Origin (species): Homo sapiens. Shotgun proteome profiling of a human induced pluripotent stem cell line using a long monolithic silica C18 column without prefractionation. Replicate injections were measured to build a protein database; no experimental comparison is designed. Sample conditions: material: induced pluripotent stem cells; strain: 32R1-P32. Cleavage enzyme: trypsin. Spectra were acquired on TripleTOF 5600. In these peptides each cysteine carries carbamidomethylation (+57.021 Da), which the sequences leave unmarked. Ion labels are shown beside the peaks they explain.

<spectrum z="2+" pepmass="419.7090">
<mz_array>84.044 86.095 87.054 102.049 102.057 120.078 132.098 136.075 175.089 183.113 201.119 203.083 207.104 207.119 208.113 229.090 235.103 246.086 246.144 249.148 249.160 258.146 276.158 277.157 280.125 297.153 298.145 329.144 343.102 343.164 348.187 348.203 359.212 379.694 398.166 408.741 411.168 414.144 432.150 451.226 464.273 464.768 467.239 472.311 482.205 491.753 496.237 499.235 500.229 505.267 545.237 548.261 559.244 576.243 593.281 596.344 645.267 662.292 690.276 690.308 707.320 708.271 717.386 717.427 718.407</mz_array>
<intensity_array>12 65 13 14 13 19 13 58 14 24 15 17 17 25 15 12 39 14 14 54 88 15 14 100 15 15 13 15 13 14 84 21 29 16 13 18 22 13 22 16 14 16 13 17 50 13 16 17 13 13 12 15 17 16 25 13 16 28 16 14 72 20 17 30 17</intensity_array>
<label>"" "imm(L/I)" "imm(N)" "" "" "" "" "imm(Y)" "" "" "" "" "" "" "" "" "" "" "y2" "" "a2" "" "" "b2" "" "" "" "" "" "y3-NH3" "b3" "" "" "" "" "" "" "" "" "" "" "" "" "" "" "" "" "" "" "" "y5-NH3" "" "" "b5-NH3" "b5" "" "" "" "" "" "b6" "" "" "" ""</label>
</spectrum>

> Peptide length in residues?
The peptide is 7 residues long.

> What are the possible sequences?
LYAMNNI
ID confidence: fairly confident